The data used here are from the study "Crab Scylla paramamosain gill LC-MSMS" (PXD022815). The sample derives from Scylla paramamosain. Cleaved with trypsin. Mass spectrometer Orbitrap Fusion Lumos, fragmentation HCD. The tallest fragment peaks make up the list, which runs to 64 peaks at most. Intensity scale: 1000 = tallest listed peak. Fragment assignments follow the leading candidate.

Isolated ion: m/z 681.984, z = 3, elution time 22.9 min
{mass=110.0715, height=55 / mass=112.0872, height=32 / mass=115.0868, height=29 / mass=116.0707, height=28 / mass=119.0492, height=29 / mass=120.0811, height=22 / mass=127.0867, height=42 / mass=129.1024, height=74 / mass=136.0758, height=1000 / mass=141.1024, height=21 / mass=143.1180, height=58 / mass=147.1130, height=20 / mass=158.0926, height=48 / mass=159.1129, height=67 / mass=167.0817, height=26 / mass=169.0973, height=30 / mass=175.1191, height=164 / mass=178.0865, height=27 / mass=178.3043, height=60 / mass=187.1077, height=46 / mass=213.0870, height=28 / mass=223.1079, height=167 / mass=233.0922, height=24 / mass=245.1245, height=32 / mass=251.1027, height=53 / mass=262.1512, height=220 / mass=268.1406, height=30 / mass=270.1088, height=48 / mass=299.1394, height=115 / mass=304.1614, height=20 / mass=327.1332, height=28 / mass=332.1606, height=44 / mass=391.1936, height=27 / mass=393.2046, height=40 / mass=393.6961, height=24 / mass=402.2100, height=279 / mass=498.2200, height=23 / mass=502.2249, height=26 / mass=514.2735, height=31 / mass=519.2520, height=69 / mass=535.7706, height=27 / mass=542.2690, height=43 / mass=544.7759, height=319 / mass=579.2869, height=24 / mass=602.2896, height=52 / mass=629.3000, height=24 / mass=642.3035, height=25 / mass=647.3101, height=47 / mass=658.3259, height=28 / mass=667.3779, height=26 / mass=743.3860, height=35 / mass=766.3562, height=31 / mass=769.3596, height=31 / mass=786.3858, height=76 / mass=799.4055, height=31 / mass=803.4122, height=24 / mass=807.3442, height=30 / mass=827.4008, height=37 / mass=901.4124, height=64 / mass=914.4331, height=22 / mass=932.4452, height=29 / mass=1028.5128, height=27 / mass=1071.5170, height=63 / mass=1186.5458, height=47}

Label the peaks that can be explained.
175.12 (y1); 262.15 (y2); 391.19 (y3); 519.25 (y4); 803.41 (y6); 402.21 (y6++); 544.78 (y9++); 602.29 (y10++); 766.36 (y14++); 187.11 (b2); 158.09 (y1-NH3); 245.12 (y2-NH3); 502.22 (y4-NH3); 658.33 (y5-NH3); 786.39 (y6-NH3); 393.20 (y6-H2O++); 393.70 (y6-NH3++); 901.41 (y7-NH3); 1071.52 (y9-NH3); 535.77 (y9-H2O++); 1186.55 (y10-NH3); 642.30 (y11-NH3++); 169.10 (b2-H2O); 332.16 (b3-H2O); 159.11 (a2); 213.09 (internal PN[Deamidated]); 223.11 (internal SY-CO); 233.09 (internal SY-H2O); 251.10 (internal SY); 270.11 (internal GPN[Deamidated]); 299.14 (internal YY-CO); 327.13 (internal YY); 498.22 (internal PN[Deamidated]GLD); 542.27 (internal QRQE); 112.09 (imm(R-NH3)); 136.08 (imm(Y))

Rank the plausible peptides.
VSYYSSGPN[Deamidated]GLDQRQESR
P(correct): 99%

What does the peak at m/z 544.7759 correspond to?
At m/z 544.7759: y9++, corresponding to the last 9 residues (GLDQRQESR), charge 2+.